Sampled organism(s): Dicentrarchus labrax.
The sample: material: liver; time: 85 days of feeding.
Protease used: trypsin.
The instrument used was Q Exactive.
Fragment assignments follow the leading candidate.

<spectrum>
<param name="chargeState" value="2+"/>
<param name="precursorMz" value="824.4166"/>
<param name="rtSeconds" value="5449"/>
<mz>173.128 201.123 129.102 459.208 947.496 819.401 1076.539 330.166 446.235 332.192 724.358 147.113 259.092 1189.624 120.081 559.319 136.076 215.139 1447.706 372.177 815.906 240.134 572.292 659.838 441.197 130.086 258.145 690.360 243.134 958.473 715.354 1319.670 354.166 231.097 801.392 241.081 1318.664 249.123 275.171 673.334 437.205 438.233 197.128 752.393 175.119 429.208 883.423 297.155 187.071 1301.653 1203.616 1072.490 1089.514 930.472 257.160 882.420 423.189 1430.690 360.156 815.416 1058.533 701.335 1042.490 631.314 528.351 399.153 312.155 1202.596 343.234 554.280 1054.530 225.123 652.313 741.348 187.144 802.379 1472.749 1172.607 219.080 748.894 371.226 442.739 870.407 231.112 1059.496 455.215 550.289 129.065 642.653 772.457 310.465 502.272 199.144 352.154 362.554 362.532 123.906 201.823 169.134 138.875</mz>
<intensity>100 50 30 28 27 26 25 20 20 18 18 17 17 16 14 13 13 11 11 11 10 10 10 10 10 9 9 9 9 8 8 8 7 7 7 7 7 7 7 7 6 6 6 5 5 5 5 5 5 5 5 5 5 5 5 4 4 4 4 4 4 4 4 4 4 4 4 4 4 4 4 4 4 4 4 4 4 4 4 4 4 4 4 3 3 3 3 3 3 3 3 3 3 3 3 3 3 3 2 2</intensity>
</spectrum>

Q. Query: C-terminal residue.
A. K, that is, lysine.

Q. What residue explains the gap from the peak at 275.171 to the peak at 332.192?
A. Observed difference: 57.021. Matching residue: glycine (G). Residue mass: 57.021.

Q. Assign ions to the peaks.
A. 173.13 a(2) | 201.12 b(2) | 129.10 y(1)-H2O | 459.21 b(4) | 947.50 y(8) | 819.40 y(7) | 1076.54 y(9) | 330.17 b(3) | 446.24 y(4) | 332.19 y(3) | 724.36 y(12) 2+ | 147.11 y(1) | 259.09 int(EE) | 1189.62 y(10) | 559.32 y(5) | 215.14 int(IE-CO) | 1447.71 y(12) | 372.18 int(IEE) | 815.91 precursor-NH3 2+ | 572.29 b(5) | 659.84 y(11) 2+ | 441.20 b(4)-H2O | 130.09 y(1)-NH3 | 258.15 y(2)-NH3 | 690.36 y(6) | 243.13 int(IE) | 958.47 b(8) | 715.35 y(12)-H2O 2+ | 1319.67 y(11) isotope | 354.17 int(IEE-H2O) | 231.10 int(EE-CO) | 801.39 y(7)-H2O | 241.08 int(EE-H2O) | 1318.66 y(11) | 275.17 y(2) | 673.33 y(6)-NH3 | 429.21 y(4)-NH3 | 1072.49 b(9)-NH3 | 1089.51 b(9) | 930.47 y(8)-NH3 | 257.16 y(2)-H2O | 1430.69 y(12)-NH3 | 815.42 precursor-H2O 2+ | 1058.53 y(9)-H2O | 701.34 b(6) | 312.16 b(3)-H2O | 1202.60 b(10) | 554.28 b(5)-H2O | 225.12 int(IE-H2O) | 802.38 y(7)-NH3 | 1172.61 y(10)-NH3 | 371.23 int(LEK) | 502.27 int(KEML)

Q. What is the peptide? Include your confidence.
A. SIEELEKEMLNGQK, probability 0.99

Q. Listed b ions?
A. b2, b3, b4, b5, b6, b8, b9 and b10.

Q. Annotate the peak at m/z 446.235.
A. The peak at m/z 446.235 is y(4): the last 4 residues (NGQK), charge 1+.